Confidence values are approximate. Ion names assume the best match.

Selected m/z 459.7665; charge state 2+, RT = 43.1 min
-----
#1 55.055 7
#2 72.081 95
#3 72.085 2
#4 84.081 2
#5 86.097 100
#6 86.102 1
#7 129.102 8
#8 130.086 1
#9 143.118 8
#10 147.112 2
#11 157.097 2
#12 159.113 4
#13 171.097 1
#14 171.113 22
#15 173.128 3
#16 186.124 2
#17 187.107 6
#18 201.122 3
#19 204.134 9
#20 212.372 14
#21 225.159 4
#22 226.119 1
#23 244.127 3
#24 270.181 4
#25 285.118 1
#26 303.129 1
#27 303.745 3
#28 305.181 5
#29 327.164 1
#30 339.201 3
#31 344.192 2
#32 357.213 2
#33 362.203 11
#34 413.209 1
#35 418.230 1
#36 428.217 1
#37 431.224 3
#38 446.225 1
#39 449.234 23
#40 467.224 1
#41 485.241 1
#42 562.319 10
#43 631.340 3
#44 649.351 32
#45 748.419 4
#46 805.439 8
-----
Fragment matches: y1 147.112 | y2 204.134 | y3 305.181 | y4 362.203 | y5 449.234 | y6 562.319 | y7 649.351 | y8 748.419 | y9 805.439 | b2 171.113 | b3 270.181 | b4 357.213 | y1-H2O 129.102 | y1-NH3 130.086 | y2-H2O 186.124 | y2-NH3 187.107 | y4-H2O 344.192 | y5-H2O 431.224 | y7-H2O 631.340 | b4-H2O 339.201 | a2 143.118 | int GV 157.097 | int SL-CO 173.128 | int SL 201.122 | int GVS-H2O 226.119 | int GVS 244.127 | int SGTG 303.129 | immonium V 72.081 | immonium K-NH3 84.081 | immonium L/I 86.097
Top candidate: LGVSLSGTGK
Estimated confidence: very high
Other contenders: n/a
Monoisotopic mass: 917.5182 Da
Precursor error: +0.3 ppm
Share of listed intensity explained: 89%
Cleavages seen: 9 of 9
Protein: Small ribosomal subunit protein uS4 (rpsD, A0A3F3HEL2)
Order not shown by the fragments: none

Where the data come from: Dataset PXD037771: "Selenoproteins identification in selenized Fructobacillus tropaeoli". Derived from Fructobacillus tropaeoli. Sample conditions: strain: CRL 2034; material: cell-free extract; medium: MRSf; time: 24 h growth; extract: size-exclusion chromatography selenium peak fraction, trypsin digest. Proteins were proteolysed with trypsin. MS instrument: Q Exactive HF | fragmentation: HCD.